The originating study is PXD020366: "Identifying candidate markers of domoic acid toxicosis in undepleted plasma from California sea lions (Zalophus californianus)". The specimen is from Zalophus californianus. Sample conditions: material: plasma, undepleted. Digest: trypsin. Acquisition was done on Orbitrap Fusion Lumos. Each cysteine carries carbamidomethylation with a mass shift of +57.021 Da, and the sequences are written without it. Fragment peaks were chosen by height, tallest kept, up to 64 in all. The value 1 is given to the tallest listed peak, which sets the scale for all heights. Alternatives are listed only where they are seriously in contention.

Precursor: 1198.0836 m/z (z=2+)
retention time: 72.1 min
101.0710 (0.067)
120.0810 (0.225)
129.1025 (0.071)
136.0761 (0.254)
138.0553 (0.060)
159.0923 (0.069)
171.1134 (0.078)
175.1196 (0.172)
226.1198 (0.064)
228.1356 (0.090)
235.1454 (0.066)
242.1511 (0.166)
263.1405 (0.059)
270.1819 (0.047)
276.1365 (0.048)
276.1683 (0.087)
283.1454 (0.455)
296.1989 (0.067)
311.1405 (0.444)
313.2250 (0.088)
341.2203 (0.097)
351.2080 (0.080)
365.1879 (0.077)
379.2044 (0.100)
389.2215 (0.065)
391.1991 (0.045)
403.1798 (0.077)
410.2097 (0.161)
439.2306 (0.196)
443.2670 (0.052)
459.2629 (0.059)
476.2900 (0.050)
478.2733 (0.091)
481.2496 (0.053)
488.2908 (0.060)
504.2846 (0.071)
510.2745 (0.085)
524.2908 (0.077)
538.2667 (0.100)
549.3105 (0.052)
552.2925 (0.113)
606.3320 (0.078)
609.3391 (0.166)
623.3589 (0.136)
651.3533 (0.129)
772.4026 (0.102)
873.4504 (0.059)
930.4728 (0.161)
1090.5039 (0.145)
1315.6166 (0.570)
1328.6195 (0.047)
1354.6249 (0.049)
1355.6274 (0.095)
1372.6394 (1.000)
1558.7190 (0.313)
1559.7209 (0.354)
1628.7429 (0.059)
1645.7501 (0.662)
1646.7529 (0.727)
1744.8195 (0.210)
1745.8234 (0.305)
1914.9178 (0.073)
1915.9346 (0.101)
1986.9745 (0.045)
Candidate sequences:
1) FYVAGLVSWGPQCGTYGIYTR - 0.99
PTMs: only the fixed ones
Calculated mass: 2394.1467 Da
Precursor mass error: +2.5 ppm
Explained intensity: 83%
Cleavages seen: 17 of 20
Source protein: Complement C1s subcomponent (C1S, A0A6J2D5Z7)
Organism: Zalophus californianus
Observed mass: 2394.153 Da
Order not shown by the fragments: F1-Y2, P11-Q12, G17-I18
Peaks accounted for:
m/z 175.1196: y1
m/z 276.1683: y2
m/z 439.2306: y3
m/z 609.3391: y5
m/z 772.4026: y6
m/z 873.4504: y7
m/z 930.4728: y8
m/z 1090.5039: y9
m/z 1315.6166: y11
m/z 1372.6394: y12
m/z 1558.7190: y13
m/z 1645.7501: y14
m/z 1744.8195: y15
m/z 1914.9178: y17
m/z 311.1405: b2
m/z 410.2097: b3
m/z 481.2496: b4
m/z 538.2667: b5
m/z 651.3533: b6
m/z 1354.6249: y12-18
m/z 283.1454: a2
m/z 510.2745: a5
m/z 623.3589: a6
m/z 171.1134: internal VA
m/z 226.1198: internal PQ
m/z 228.1356: internal VAG
m/z 235.1454: internal YV-28
m/z 242.1511: internal AGL
m/z 263.1405: internal YV
m/z 270.1819: internal GLV
m/z 341.2203: internal VAGL
m/z 391.1991: internal YVAG
m/z 101.0710: immonium Q
m/z 120.0810: immonium F
m/z 136.0761: immonium Y
m/z 159.0923: immonium W
m/z 1559.7209: y13 M+1
m/z 1646.7529: y14 M+1
m/z 1745.8234: y15 M+1
m/z 1915.9346: y17 M+1